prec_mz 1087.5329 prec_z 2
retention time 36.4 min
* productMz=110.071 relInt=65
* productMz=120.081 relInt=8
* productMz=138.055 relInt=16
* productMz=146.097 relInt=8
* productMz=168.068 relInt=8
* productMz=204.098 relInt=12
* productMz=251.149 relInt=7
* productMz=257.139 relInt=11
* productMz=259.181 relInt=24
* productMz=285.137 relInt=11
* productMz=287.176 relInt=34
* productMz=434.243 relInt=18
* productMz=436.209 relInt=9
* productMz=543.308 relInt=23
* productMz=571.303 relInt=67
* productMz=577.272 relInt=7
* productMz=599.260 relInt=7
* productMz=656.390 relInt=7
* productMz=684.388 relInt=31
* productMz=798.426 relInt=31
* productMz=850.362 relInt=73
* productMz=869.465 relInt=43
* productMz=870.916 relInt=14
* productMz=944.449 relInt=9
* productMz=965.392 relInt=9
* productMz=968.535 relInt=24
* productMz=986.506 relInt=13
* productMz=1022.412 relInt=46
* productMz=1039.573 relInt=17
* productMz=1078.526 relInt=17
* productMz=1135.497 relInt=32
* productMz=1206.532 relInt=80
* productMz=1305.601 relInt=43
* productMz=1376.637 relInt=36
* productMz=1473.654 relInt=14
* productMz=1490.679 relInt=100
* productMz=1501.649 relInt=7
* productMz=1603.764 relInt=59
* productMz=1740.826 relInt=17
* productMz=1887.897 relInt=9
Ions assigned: [(599.260, "y4"), (850.362, "y7 +GGH"), (965.392, "y8 +D"), (1022.412, "y9 +G"), (1135.497, "y10 +L"), (1206.532, "y11 +A"), (1305.601, "y12 +V"), (1376.637, "y13 +A"), (1490.679, "y14 +N"), (1603.764, "y15 +L"), (1740.826, "y16 +H"), (870.916, "y16^2"), (1887.897, "y17 +F"), (944.449, "y17^2"), (287.176, "b2 +[Delta:H(2)C(2)]-IF"), (434.243, "b3 +F"), (571.303, "b4 +H"), (684.388, "b5 +L"), (798.426, "b6 +N"), (869.465, "b7 +A"), (968.535, "b8 +V"), (1039.573, "b9 +A"), (1473.654, "y14-NH3"), (259.181, "a2"), (543.308, "a4"), (656.390, "a5"), (1078.526, "p-H2O^2"), (251.149, "internal-HL"), (257.139, "internal-FH-CO"), (285.137, "internal-FH"), (110.071, "immonium H"), (120.081, "immonium F")]
Assignment: [Delta:H(2)C(2)]-IFFHLNAVALGDGGHYTC[Carbamidomethyl]R (90%)
Mods: an acetaldehyde adduct on the N-terminus and carbamidomethylation on C18; Monoisotopic mass: 2173.0527 Da; Precursor error: -0.7 ppm; Matched intensity: 93%; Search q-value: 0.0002

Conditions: Organism(s): Homo sapiens. Peptides were produced with trypsin as the protease. Acquisition instrument: Orbitrap Exploris 480.